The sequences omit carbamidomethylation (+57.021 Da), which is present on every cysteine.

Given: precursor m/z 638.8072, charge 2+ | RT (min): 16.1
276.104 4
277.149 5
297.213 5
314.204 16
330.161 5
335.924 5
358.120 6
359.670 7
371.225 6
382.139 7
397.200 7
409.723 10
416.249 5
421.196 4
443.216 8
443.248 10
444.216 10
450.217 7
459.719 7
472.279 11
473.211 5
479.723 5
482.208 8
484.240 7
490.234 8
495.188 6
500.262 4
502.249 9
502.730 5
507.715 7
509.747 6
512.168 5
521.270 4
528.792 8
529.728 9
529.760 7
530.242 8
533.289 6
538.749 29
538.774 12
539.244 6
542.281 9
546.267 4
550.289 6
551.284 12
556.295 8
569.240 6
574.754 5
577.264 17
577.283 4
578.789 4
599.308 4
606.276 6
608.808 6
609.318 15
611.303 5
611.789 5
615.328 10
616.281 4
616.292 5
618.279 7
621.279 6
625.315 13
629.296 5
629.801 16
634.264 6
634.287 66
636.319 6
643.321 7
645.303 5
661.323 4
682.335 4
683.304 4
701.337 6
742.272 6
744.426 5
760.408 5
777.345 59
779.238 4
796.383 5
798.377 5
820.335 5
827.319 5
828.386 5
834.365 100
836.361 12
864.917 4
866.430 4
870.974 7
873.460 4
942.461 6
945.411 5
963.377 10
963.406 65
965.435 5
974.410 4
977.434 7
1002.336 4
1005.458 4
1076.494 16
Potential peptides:
1) SLLEGE[Methyl]GSSGGGGR (prob. 90%)
Modified residues: methylation on E6
Elemental formula: C50H85N17O22
Monoisotopic mass: 1275.6055 Da
Precursor mass error: -4.4 ppm
Matched intensity: 48%
Order not fixed by the main ion series: S1-L2, S9-R14
Ions assigned:
y6 490.234
y7 +S 577.264
y8 +G 634.287
y9 +E[Methyl] 777.345
y10 +G 834.365
y11 +E 963.406
y11 2+ 482.208
y12 +L 1076.494
y12 2+ 538.749
b3 +SLL 314.204
b4 +E 443.248
b5 +G 500.262
b6 +E[Methyl] 643.321
y6-NH3 473.211
y8-H2O 616.281
y12-NH3 2+ 530.242
b6-H2O 625.315
b7-H2O 682.335
a6 615.328
parent-H2O 2+ 629.801

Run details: The sample under study is from Homo sapiens. Sample details: strain: HIEC-6; treatment: control IgG pull-down; extract: immunoprecipitation. Proteins were proteolysed with trypsin. Mass spectrometer used: Bruker Daltonics timsTOF series.